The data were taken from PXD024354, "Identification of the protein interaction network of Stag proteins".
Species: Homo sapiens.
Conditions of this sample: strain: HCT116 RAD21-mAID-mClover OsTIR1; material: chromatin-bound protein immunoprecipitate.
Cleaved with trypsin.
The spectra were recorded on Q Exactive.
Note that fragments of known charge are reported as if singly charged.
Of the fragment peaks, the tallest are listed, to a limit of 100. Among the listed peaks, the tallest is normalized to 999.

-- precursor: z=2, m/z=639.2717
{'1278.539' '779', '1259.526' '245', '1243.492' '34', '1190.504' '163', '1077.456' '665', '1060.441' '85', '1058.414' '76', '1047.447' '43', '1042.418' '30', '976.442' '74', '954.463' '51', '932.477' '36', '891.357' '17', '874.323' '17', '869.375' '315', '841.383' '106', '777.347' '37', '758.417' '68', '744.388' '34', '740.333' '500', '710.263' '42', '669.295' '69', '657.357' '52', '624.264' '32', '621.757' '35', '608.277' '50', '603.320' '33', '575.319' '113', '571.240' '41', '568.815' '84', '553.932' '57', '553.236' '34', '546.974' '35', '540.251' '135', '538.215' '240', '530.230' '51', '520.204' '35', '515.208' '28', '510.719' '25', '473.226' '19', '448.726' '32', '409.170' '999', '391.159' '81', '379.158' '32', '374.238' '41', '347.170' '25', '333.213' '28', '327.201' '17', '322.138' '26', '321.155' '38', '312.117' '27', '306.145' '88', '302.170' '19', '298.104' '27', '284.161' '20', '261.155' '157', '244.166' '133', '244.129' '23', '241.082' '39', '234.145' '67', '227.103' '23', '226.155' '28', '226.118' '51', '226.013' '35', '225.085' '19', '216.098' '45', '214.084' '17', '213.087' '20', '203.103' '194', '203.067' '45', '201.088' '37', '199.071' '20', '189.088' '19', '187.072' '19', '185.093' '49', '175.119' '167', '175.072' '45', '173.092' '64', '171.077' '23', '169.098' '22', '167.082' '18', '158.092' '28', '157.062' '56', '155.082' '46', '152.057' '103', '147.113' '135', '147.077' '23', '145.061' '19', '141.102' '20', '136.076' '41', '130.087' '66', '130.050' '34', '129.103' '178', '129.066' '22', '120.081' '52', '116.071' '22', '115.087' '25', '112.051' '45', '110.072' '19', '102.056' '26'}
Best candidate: unknown
Neutral mass: 1276.529 Da